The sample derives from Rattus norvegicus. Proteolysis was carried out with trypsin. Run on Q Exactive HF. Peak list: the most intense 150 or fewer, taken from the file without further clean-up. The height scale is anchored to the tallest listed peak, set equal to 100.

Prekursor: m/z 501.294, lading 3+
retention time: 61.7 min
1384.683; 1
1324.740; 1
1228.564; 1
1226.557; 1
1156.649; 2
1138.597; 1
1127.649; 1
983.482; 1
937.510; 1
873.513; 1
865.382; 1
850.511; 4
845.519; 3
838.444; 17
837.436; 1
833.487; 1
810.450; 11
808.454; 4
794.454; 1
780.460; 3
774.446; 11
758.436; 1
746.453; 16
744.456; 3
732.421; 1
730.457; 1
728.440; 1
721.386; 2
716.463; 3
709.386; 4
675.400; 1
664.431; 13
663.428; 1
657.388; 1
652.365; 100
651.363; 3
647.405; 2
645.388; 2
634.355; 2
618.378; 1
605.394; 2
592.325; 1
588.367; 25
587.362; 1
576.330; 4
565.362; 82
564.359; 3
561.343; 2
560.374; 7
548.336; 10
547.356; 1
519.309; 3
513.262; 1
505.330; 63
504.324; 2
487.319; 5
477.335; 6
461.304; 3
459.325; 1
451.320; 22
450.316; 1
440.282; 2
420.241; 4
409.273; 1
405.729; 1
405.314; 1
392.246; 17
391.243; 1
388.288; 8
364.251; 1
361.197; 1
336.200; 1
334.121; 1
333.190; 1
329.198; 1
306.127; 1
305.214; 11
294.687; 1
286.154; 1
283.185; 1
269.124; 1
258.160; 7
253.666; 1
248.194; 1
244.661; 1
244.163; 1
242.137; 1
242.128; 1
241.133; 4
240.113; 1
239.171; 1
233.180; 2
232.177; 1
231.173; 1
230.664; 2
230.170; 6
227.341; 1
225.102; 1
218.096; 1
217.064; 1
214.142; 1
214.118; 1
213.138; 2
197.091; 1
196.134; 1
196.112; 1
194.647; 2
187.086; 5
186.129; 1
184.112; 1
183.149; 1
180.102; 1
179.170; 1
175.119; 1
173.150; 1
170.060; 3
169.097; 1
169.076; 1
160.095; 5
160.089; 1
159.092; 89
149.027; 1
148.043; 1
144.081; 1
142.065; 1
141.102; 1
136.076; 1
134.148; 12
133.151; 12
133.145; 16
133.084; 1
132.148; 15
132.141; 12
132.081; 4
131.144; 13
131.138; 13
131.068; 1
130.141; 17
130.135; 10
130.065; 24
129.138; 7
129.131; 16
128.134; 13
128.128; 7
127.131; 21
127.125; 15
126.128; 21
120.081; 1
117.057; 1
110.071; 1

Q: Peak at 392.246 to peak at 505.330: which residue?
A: gap=113.084; residue=leucine or isoleucine (L/I); residue mass=113.084

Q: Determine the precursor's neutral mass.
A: 1500.860 Da, found by subtracting 1.00728 from the m/z and multiplying the difference by 3.

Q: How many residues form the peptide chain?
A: The peptide has 7 residues.

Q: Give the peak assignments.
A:
126.128 reporter ion
127.125 reporter ion
127.131 reporter ion
128.128 reporter ion
128.134 reporter ion
129.131 reporter ion
129.138 reporter ion
130.135 reporter ion
130.141 reporter ion
131.138 reporter ion
131.144 reporter ion
132.141 reporter ion
132.148 reporter ion
133.145 reporter ion
133.151 reporter ion
134.148 reporter ion
159.092 imm. W
160.095 imm. W 13C
214.118 int. VN
258.160 int. WV-CO
283.185 y2 2+
286.154 int. WV
305.214 cleaved tag
306.127 int. M[Oxidation]W-CO
334.121 int. M[Oxidation]W
364.251 a1
392.246 b1
451.320 y1
477.335 a2
487.319 b2-H2O
505.330 b2
547.356 y2-H2O
548.336 y2-NH3
565.362 y2
588.367 b3-CH4SO
634.355 b3-H2O
647.405 y3-NH3
652.365 b3
664.431 y3
774.446 b4-CH4SO
810.450 a4
833.487 y4-NH3
838.444 b4
850.511 y4
873.513 b5-CH4SO
937.510 b5

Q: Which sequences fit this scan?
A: [TMTpro]-SLM[Oxidation]WVNK[TMTpro]
Posterior probability: 99%
Could also be: n/a

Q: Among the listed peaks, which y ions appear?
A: y1, y2, y3 and y4.

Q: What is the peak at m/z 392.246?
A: m/z 392.246 represents b1, namely the first residue (S), charge 1+.

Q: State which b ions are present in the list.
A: b1, b2, b3, b4 and b5.

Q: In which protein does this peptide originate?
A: CB1 cannabinoid receptor-interacting protein 1 (Cnrip1, Q5M7A7), residues 154 to 160 (other genes whose proteins hold it: 1).